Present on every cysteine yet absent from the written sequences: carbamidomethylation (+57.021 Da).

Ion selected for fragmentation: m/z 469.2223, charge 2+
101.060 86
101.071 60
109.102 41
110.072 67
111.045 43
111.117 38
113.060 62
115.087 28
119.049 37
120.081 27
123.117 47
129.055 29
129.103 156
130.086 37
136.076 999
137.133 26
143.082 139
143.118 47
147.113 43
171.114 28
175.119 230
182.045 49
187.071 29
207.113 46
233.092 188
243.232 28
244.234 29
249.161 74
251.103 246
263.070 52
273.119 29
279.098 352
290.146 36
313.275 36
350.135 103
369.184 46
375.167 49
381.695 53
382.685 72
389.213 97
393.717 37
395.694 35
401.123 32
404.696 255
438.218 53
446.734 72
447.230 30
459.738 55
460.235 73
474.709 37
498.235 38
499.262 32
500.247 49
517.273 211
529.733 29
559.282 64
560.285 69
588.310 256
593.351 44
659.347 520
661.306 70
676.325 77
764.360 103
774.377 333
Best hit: YDAAQVDR, very strong
Modifications: none | Precursor neutral mass: 936.430 Da
Interpreted peaks:
- 136.076: imm Y
- 659.347: y6
- 279.098: b2
- 774.377: y7
- 588.310: y5
- 251.103: a2
- 175.119: y1
- 517.273: y4
- 143.082: int(AA)
- 350.135: b3
- 389.213: y3
- 101.071: imm Q
- 500.247: y4-17
- 290.146: y2
- 499.262: y4-18
- 273.119: y2-17
- 187.071: int(DA)
- 115.087: int(AA-28)

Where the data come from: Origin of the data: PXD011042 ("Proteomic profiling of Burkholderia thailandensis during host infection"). Species in the dataset: Homo sapiens and Burkholderia thailandensis. The study applies BONCAT labelling (azidonorleucine incorporated through an engineered methionyl-tRNA synthetase, then biotin click chemistry and streptavidin enrichment) to Burkholderia thailandensis. It profiles the bacterial proteome during infection of A549 human lung epithelial cells and compares it with bacterial monoculture in LB. Input lysates and enriched eluates were analysed, with three biological replicates per condition for the quantitative comparison. The sample: extract: total lysate (input); fraction: gel band 9. Proteolytic enzyme: trypsin. What were the spectra measured on? Q Exactive.